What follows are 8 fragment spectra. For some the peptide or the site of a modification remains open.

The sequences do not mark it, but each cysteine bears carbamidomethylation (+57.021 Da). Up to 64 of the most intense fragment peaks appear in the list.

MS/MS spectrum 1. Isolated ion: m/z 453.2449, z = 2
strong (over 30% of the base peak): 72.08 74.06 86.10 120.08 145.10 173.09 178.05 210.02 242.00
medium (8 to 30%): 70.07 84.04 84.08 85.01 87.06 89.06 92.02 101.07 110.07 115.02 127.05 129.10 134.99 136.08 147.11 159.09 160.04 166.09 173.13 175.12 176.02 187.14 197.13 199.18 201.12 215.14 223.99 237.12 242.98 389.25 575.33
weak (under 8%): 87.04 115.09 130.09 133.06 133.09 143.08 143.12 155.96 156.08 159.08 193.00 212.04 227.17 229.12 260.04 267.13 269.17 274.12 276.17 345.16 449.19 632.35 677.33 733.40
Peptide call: TATGWLTR, probability 99%
Elemental formula: C40H64N12O12
Source protein: SAYSvFN domain-containing protein 1 (Saysd1, Q8K190)
Position in protein: 44-51
Species: Mus musculus
Explained peaks: y1 (175.12), y2 (276.17), y3 (389.25), y4 (575.33), y5 (632.35), y6 (733.40), b2 (173.09), a1 (74.06), a2 (145.10), int. TGW (345.16), immonium L/I (86.10), immonium W (159.09)

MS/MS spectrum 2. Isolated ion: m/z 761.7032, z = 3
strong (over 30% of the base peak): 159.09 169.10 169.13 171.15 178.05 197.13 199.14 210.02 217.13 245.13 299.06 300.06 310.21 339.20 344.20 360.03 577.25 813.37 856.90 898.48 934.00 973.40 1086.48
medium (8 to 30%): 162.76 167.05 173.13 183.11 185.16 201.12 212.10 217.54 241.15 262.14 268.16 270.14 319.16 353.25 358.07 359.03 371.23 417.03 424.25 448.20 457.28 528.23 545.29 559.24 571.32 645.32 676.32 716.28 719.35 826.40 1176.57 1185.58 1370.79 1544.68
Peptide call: FPVLNPATEEVICHVEEGDK, probability 99%
Elemental formula: C100H155N25O34S
Explained peaks: y2 (262.14), y3 (319.16), y4 (448.20), y5 (577.25), y6 (676.32), y7 (813.37), y8 (973.40), y9 (1086.48), y13 (1544.68), y15^2+ (856.90), b2 (245.13), b3 (344.20), b4 (457.28), b5 (571.32), y5-H2O (559.24), a2 (217.13), int. PAT (270.14), int. PVL (310.21), int. PVLN (424.25), int. PATEE (528.23)

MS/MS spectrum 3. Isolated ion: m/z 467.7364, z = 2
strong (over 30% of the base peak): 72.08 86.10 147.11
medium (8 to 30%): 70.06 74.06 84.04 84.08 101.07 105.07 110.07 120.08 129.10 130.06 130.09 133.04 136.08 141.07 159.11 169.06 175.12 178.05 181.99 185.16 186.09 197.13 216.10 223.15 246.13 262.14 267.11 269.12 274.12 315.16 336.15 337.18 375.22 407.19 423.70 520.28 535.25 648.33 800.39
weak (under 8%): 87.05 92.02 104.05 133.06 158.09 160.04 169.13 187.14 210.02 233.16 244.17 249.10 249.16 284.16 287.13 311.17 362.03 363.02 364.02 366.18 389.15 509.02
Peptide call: ANTLCIDK, probability 99%
Elemental formula: C38H67N11O14S
Source protein: Tektin-5 (Tekt5, G5E8A8)
Position in protein: 459-466
Species: Mus musculus
Explained peaks: y1 (147.11), y2 (262.14), y3 (375.22), y4 (535.25), y5 (648.33), b2 (186.09), b3 (287.13), y1-H2O (129.10), y1-NH3 (130.09), y7-NH3^2+ (423.70), b2-NH3 (169.06), b3-H2O (269.12), a2 (158.09), int. CID (389.15), immonium T (74.06), immonium K-NH3 (84.08), immonium L/I (86.10), immonium N (87.05), immonium C(cam) (133.04)

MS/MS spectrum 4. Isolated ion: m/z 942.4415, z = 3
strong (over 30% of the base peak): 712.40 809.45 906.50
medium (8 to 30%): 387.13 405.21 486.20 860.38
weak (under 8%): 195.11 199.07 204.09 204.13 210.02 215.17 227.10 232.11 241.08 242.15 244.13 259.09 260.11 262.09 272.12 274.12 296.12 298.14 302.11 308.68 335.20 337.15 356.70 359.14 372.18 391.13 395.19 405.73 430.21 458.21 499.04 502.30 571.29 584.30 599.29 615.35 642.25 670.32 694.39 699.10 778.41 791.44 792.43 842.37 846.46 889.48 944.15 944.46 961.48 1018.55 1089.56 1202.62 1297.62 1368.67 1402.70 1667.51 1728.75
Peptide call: GVDWSDSLPECVIATCEPPPPISNGK, probability 90%
Elemental formula: C122H189N31O42S2
Source protein: Zona pellucida sperm-binding protein 3 receptor (Zp3r, Q60736)
Position in protein: 143-168
Species: Mus musculus
Explained peaks: y2 (204.13), y4 (405.21), y6 (615.35), y7 (712.40), y7^2+ (356.70), y8 (809.45), y9 (906.50), b3 (272.12), b4 (458.21), b8 (860.38), y7-H2O (694.39), y8-H2O (791.44), y8-NH3 (792.43), y9-NH3 (889.48), b6-H2O (642.25), b8-H2O (842.37), a3 (244.13), a4 (430.21), int. PP (195.11), int. PE (227.10), int. CV-CO (232.11), int. CV (260.11), int. TC (262.09), int. WS (274.12), int. DW (302.11), int. PEC (387.13), int. TCE (391.13), int. PECV (486.20), int. PPPPI (502.30), int. PECVI (599.29), int. PECVIA (670.32)

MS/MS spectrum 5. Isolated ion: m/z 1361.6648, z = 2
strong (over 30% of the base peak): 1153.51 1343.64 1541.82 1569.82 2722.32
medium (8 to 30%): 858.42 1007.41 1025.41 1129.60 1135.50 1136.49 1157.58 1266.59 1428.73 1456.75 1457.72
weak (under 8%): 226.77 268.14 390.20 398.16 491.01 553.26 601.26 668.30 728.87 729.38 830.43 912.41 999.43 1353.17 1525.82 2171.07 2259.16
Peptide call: (pyro)-QRPGHGLEWIGEILPGSGSTNYNEK, probability 90%
Elemental formula: C120H180N34O39
Explained peaks: y3 (390.20), y4 (553.26), y8 (912.41), y9 (999.43), y11 (1153.51), y12 (1266.59), b2 (268.14), b7 (729.38), b8 (858.42), b10 (1157.58), b12 (1343.64), b13 (1456.75), b13^2+ (728.87), b14 (1569.82), y11-H2O (1135.50), y11-NH3 (1136.49), a8 (830.43), a10 (1129.60), a13 (1428.73), a14 (1541.82), prec-NH3^2+ (1353.17), prec (2722.32)

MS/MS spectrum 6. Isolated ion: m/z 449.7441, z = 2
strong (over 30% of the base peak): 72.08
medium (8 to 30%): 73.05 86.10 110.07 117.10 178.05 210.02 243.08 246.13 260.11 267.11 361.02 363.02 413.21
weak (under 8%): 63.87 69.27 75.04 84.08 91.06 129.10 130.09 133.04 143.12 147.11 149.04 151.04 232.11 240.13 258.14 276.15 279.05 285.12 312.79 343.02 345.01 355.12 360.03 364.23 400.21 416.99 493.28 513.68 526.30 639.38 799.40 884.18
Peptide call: VCLLHEK, probability 99%
Elemental formula: C39H67N11O11S
Source protein: Albumin (Alb, P07724)
Position in protein: 484-490
Species: Mus musculus
Explained peaks: y1 (147.11), y2 (276.15), y3 (413.21), y4 (526.30), y5 (639.38), y6^2+ (400.21), b2 (260.11), y1-H2O (129.10), y1-NH3 (130.09), y2-H2O (258.14), a2 (232.11), int. HE (267.11), int. LLH (364.23), int. LLHE (493.28), immonium V (72.08), immonium K-NH3 (84.08), immonium L/I (86.10), immonium H (110.07), immonium C(cam) (133.04)

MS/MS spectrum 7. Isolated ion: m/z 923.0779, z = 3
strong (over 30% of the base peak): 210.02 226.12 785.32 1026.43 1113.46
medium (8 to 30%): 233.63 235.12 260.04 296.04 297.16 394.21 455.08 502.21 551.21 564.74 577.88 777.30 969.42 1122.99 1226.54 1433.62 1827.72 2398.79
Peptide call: EPAPQPTSTDVAESMISGPSPHCEDK, probability 90%
Elemental formula: C114H179N31O45S2
Source protein: Acrosomal protein KIAA1210 (Kiaa1210, E9Q0C6)
Position in protein: 375-400
Species: Mus musculus
Explained peaks: y4 (551.21), y6 (785.32), y8 (969.42), y9 (1026.43), y10 (1113.46), y11 (1226.54), y21^2+ (1122.99), int. PQ (226.12), int. PH (235.12), int. APQ (297.16), int. PAPQ (394.21), int. PTSTD (502.21)

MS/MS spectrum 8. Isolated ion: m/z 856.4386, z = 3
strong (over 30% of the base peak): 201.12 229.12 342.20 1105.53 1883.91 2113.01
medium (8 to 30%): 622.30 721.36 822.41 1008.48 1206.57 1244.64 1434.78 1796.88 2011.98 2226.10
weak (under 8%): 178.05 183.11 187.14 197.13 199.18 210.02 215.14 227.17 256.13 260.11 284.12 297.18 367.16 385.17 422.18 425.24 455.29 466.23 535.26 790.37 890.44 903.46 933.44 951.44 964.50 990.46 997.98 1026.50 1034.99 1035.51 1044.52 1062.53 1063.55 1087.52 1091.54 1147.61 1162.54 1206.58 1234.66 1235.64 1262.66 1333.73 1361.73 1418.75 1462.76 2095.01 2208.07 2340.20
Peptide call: DLIIPEEEHFDALYVINPTNPK, probability 60% or other, probability 40%
Explained peaks: y17^2+ (1008.48), y18 (2113.01), y19 (2226.10), b2 (229.12), b3 (342.20), b4 (455.29), b17 (2011.98), y18-H2O (2095.01), y19-H2O (2208.07), b17-NH3^2+ (997.98), a2 (201.12)

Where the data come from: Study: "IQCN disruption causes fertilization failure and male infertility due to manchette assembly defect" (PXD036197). Sample: Mus musculus. Protein cleavage by trypsin. What were the spectra measured on? Q Exactive HF. The peak lists were processed by MaxQuant, which moves fragments of known charge to their 1+ m/z.